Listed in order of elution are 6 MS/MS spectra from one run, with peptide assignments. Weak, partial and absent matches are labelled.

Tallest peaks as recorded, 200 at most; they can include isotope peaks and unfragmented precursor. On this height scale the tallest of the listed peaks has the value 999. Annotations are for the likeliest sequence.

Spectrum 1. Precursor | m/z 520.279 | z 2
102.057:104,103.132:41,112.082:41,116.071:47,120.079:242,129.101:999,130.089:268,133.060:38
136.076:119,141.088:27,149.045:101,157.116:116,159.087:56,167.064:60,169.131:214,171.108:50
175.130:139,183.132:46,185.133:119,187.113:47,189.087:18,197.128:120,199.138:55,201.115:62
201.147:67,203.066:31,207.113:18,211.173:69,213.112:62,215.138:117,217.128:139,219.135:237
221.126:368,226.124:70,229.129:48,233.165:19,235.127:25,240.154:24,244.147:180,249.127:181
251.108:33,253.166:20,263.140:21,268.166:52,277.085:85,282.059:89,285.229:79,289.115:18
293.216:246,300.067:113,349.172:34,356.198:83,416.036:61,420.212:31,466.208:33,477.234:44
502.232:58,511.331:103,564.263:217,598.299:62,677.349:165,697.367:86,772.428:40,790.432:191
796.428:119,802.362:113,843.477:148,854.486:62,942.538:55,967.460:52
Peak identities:
mz,ion
349.172,y3 +SDK
420.212,y4 +A
477.234,y5 +G
564.263,y6 +S
677.349,y7 +I
790.432,y8 +L
249.127,b2 +TF
130.089,y1-NH3
772.428,y8-H2O
221.126,a2
120.079,immonium F
Assignment: TFLISGASDK as its M+1 isotope (prob. 0.99)
Modified residues: none
Monoisotopic mass: 1037.5393 Da

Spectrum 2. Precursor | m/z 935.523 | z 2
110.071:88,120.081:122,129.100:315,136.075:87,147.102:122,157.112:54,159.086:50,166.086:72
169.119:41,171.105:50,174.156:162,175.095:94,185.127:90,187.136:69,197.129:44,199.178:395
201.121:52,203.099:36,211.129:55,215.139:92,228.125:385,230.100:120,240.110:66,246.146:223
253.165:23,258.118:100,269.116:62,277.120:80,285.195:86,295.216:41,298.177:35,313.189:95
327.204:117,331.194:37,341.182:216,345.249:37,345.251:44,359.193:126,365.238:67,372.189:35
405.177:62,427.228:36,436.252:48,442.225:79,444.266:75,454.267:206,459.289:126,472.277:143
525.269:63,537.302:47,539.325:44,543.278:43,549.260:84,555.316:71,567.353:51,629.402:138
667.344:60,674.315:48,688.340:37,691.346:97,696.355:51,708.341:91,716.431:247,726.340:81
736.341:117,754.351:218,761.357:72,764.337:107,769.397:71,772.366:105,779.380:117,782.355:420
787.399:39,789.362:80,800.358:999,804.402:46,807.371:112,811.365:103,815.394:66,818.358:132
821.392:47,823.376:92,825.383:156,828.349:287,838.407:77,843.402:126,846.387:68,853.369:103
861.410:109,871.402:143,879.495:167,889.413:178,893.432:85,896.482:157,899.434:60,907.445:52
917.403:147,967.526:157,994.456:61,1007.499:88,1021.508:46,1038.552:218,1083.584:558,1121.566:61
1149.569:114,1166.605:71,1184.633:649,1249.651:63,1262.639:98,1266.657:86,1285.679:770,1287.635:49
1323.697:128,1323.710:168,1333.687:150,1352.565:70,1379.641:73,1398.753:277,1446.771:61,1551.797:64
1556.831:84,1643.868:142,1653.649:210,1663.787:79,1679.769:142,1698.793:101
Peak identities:
mz,ion
345.251,y3 +VVK
459.289,y4 +N
629.402,y6 +GL
716.431,y7 +S
879.495,y8 +Y
1083.584,y10 +FG
1184.633,y11 +T
1285.679,y12 +T
1398.753,y13 +L
1556.831,y15 +GT
1643.868,y16 +S
472.277,b5
454.267,b5-H2O
567.353,b6-H2O
199.178,a2
313.189,int. NVV
327.204,int. LNV
359.193,int. LSGT
372.189,int. SGLN
120.081,immonium F
136.075,immonium Y
Assignment: LLSGTLTTFGYSGLNVVK (prob. 0.99)
Modified residues: none
Monoisotopic mass: 1869.0248 Da

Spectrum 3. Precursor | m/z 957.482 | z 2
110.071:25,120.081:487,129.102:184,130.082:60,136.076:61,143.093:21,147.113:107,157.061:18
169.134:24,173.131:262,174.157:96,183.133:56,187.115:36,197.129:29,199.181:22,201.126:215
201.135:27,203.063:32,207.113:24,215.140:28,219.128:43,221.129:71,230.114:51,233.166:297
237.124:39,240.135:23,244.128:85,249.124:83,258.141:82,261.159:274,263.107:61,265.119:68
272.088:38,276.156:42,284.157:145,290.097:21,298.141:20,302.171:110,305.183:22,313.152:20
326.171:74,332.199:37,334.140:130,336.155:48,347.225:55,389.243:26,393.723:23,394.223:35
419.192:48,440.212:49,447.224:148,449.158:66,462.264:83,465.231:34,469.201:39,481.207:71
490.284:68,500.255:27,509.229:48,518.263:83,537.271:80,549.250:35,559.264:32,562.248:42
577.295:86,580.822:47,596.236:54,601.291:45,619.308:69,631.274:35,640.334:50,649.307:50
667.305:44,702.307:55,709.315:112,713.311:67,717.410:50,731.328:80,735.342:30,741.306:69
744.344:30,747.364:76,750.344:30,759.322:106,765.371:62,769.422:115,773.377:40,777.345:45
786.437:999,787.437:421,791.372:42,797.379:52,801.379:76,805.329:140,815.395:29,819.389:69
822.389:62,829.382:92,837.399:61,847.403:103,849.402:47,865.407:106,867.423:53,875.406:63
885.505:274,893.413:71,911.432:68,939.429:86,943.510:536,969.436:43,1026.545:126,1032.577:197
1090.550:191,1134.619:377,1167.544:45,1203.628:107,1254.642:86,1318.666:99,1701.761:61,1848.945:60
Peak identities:
mz,ion
147.113,y1 +K
276.156,y2 +E
389.243,y3 +I
490.284,y4 +T
717.410,y6 +NL
943.510,y8 +PE
1090.550,y9 +M(+15.99)
1203.628,y10 +I
1318.666,y11 +D
261.159,b2 +IF
332.199,b3 +A
447.224,b4 +D
709.315,b6 +FD
822.389,b7 +I
969.436,b8 +M(+15.99)
129.102,y1-H2O
258.141,y2-H2O
1026.545,y9-CH4SO
537.271,y9-NH3++
233.166,a2
334.140,int. FAD
481.207,int. FADF
120.081,immonium F
Assignment: IFADFDIM(+15.99)PENLTIEK as its M+2 isotope (prob. 0.99)
Modified residues: oxidation on M8
Monoisotopic mass: 1910.9336 Da

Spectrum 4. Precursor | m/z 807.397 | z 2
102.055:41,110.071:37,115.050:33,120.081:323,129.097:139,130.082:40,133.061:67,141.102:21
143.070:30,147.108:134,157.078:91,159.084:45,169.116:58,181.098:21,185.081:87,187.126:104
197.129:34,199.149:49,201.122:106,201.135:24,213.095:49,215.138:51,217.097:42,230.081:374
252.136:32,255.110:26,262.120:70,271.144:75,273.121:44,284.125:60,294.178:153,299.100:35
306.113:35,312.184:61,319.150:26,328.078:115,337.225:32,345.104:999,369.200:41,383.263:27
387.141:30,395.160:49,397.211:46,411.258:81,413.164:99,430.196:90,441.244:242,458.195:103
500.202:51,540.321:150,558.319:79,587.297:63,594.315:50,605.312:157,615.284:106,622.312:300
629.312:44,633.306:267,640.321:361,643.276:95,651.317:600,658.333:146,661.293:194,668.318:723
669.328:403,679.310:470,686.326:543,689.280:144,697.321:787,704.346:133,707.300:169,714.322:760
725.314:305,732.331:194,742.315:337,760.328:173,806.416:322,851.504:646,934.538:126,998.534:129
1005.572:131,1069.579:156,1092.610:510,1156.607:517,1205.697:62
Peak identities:
mz,ion
294.178,y2 +FK
441.244,y3 +F
540.321,y4 +V
851.504,y7 +PTL
998.534,y8 +M(+15.99)
1069.579,y9 +A
1156.607,y10 +S
230.081,b2 +NN(+0.98)
345.104,b3 +D
458.195,b4 +I
934.538,y8-CH4SO
1005.572,y9-CH4SO
1092.610,y10-CH4SO
1205.697,y11-CH4SO
328.078,b3-NH3
430.196,a4
306.113,int. SAM(+15.99)
411.258,int. PTLV
120.081,immonium F
Assignment: NN(+0.98)DISAM(+15.99)PTLVFFK (prob. 0.80) / N(+0.98)NDISAM(+15.99)PTLVFFK (prob. 0.20)
These differ only in where the modification sits.

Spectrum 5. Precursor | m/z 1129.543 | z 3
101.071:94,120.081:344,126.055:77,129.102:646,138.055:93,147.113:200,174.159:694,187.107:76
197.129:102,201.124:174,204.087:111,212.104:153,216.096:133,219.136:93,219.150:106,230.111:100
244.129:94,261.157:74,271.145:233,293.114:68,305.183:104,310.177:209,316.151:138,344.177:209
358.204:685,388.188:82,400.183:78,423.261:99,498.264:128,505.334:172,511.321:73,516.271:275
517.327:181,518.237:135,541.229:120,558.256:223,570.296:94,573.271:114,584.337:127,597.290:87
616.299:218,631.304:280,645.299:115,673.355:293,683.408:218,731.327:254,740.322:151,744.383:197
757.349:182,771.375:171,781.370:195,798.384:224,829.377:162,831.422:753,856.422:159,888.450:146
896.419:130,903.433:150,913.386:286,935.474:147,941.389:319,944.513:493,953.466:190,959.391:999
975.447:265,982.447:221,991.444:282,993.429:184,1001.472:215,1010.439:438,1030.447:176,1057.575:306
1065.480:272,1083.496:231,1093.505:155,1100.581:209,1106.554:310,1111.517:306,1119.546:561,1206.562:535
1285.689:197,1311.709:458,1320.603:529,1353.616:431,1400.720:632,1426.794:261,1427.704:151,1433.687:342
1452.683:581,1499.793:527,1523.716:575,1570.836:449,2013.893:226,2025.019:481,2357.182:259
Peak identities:
mz,ion
147.113,y1 +K
310.177,y2 +Y
423.261,y3 +L
673.355,y5 +SY
888.450,y7 +SQ
1119.546,y10 +GSS
1320.603,y12 +NS
1433.687,y13 +L
216.096,b2 +QS
1010.439,b10
1206.562,b12 +PV
1353.616,b13 +F
1452.683,b14 +V
1523.716,b15 +A
129.102,y1-H2O
101.071,a1
120.081,immonium F
Assignment: QSASGPAM(+15.99)TYPVFVAASASLLNSGSSSQSYLYK as its M+1 isotope (prob. 0.75) / QSASGP(+15.99)AMTYPVFVAASASLLNSGSSSQSYLYK as its M+1 isotope (prob. 0.10)
These differ only in where the modification sits.

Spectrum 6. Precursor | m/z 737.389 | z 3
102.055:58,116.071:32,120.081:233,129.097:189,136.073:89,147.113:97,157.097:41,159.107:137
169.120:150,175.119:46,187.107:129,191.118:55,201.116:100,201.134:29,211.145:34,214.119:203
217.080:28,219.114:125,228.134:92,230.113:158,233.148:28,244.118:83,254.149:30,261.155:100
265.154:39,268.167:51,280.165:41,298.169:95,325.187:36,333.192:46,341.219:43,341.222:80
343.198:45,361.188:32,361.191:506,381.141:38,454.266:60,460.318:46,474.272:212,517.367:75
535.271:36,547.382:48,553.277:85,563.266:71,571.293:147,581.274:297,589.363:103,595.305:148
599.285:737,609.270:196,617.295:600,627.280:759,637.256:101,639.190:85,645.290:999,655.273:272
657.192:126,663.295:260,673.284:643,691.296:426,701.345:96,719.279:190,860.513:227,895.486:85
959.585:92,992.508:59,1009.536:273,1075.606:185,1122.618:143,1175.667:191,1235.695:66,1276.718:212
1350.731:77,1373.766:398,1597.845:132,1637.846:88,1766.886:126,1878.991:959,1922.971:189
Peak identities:
mz,ion
147.113,y1 +K
895.486,y8
1009.536,y9 +N
1122.618,y10 +I
1235.695,y11 +L
1350.731,y12 +D
1637.846,y15 +SAE
1766.886,y16 +E
1922.971,y18 +GV
187.107,b2 +VS
343.198,b4 +VG
992.508,y9-NH3
268.167,b3-H2O
325.187,b4-H2O
102.055,immonium E
120.081,immonium F
Assignment: VSVGVESAEDLINDFTSGLKK as its M+2 isotope (prob. 0.90)
Modified residues: none
Monoisotopic mass: 2207.1321 Da

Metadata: The peptides come from proteins digested with trypsin.